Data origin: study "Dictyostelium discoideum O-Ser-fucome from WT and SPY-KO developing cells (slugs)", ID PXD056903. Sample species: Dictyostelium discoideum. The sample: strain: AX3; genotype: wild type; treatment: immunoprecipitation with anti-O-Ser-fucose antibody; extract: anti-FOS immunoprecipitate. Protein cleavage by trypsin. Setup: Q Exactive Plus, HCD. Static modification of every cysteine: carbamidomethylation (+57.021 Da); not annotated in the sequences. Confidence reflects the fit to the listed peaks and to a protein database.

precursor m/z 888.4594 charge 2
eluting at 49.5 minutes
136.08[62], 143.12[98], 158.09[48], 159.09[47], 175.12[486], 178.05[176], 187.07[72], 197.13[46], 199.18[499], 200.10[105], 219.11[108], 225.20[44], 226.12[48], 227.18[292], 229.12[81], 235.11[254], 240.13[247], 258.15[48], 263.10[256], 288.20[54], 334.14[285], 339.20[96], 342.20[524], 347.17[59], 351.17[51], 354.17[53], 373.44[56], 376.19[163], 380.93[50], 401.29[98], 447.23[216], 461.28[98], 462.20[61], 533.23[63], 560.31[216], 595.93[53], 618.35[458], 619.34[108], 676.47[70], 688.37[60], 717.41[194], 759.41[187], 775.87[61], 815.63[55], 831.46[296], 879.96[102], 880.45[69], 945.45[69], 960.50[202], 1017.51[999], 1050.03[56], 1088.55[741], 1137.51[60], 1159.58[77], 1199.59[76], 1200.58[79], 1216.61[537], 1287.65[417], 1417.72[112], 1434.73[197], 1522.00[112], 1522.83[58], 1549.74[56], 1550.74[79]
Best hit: LLDFAQAGENVGCLLR
Confidence: 0.99
Elemental formula: C77H126N22O24S
Calculated mass: 1774.9036 Da
Mass error: +0.4 ppm
Backbone bonds with an ion: 13 of 15
Protein: Elongation factor Tu, mitochondrial (tufm, Q54HB2)
Location: 295-310
Order taken from the database: G12-C13
Peak assignments:
ion	m/z
y1-NH3	158.09
y1	175.12
GE internal	187.07
a2	199.18
AQ internal	200.10
FA internal	219.11
b2	227.18
LD internal	229.12
DF-CO internal	235.11
DF internal	263.10
y2	288.20
DFA internal	334.14
b3	342.20
FAQ internal	347.17
LDF internal	376.19
y3	401.29
DFAQ internal	462.20
b5	560.31
y5	618.35
b6	688.37
y6	717.41
b7	759.41
y7	831.46
prec-NH3 2+	879.96
b9	945.45
y8	960.50
y9	1017.51
y10	1088.55
y11-NH3	1199.59
y11	1216.61
y12	1287.65
y13	1434.73
y14	1549.74
y14 M+1	1550.74